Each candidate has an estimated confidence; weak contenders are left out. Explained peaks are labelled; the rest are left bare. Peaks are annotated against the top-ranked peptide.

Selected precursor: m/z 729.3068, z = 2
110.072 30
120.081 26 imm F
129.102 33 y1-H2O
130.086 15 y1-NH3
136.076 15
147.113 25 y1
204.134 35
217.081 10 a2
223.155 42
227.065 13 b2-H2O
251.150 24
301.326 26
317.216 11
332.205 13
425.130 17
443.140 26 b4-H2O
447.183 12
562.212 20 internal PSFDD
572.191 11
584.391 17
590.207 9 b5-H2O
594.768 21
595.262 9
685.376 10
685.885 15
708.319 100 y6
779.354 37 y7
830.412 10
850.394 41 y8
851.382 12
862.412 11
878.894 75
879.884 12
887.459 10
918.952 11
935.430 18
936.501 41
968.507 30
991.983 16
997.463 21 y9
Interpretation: EDDTFAAPSFDDK (confidence 0.90)
Modified residues: none | Formula: C63H88N14O26 | Theoretical neutral mass: 1456.5994 Da | Mass error: -0.3 ppm | Intensity explained: 40% | Bonds covered: 5 of 12 | Taxon: Mus musculus

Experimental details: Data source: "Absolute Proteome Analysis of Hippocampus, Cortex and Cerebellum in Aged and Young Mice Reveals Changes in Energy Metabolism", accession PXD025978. This one is from Mus musculus. Sample conditions: strain: C57BL/10J; extract: SDS lysate, MED FASP LysC and trypsin digest. Digestion protease: trypsin. Tandem mass spectra were obtained on Q Exactive HF by means of HCD fragmentation.